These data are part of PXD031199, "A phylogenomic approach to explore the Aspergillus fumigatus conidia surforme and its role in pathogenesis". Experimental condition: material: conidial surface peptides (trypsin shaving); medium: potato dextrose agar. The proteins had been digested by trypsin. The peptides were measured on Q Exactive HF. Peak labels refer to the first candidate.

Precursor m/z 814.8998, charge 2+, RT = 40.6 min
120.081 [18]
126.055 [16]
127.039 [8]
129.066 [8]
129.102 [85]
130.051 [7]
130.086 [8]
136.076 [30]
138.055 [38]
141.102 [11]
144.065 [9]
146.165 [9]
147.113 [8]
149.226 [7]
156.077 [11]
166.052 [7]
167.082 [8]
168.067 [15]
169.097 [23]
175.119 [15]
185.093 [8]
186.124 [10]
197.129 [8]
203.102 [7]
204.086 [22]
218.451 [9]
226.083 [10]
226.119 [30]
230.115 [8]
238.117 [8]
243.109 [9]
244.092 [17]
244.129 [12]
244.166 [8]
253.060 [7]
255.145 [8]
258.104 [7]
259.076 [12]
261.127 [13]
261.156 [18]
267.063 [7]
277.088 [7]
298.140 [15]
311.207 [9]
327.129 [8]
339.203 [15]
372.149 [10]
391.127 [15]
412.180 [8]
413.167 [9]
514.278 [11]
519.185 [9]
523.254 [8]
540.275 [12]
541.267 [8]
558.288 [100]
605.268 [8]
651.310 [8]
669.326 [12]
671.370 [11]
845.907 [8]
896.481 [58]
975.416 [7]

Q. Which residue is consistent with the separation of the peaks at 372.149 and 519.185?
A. That is a gap of 147.036, so it matches methionine (M) with oxidation (residue mass 147.035).

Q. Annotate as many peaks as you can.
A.
147.113  y1 +K
261.156  y2 +N
558.288  y5 +PAE
671.370  y6 +L
896.481  y9 +PGA
129.066  b2 +GA
243.109  b3 +N
372.149  b4 +E
519.185  b5 +M[+15.9949]
129.102  y1-H2O
130.086  y1-NH3
244.129  y2-NH3
540.275  y5-H2O
541.267  y5-NH3
226.083  b3-NH3
226.119  internal PGA
298.140  internal PAE
339.203  internal PGAL
391.127  internal NEM[+15.9949]
412.180  internal PAEN

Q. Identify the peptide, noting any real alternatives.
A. GANEM[+15.9949]LTPGALPAENK
Assignment confidence: 0.99

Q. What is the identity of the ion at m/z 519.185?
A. Ion: b5. m/z: 519.185. Corresponds to the first 5 residues (GANEM), charge 1+.

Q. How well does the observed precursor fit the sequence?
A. The theoretical m/z is 814.9011, which gives an error of -1.5 ppm.

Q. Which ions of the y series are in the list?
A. y1, y2, y5, y6 and y9.

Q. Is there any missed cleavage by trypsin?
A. Missed sites: 0.